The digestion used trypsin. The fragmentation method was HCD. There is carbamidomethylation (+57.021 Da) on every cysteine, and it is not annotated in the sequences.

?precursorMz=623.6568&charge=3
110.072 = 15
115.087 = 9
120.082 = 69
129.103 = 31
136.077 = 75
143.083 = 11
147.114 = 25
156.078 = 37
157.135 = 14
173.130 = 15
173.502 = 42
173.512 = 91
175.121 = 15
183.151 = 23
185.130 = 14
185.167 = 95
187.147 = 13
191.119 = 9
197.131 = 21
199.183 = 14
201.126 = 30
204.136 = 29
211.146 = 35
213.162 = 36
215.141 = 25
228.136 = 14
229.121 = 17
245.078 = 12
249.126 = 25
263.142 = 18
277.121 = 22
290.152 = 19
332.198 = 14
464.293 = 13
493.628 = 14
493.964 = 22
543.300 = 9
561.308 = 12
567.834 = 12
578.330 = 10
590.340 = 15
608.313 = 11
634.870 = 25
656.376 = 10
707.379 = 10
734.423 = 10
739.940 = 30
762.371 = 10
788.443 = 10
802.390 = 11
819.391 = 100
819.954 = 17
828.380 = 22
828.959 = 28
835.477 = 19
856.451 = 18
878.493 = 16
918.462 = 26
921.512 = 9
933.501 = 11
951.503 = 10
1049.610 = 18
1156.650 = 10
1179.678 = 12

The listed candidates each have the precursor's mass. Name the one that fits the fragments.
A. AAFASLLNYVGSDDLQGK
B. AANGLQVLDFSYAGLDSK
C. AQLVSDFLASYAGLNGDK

A
Matches among the b and y ions: 11 for A, 2 for B and 1 for C.

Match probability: 0.99
Peaks accounted for:
y8 819.391
imm. Y 136.077
imm. F 120.082
y1-H2O 129.103
y2 204.136
y9 918.462
y1 147.114
b3 290.152
y3 332.198
b6 561.308
b2 143.083
b7-H2O 656.376
b9 951.503
b8 788.443
y7 762.371
a2 115.087
b6-H2O 543.300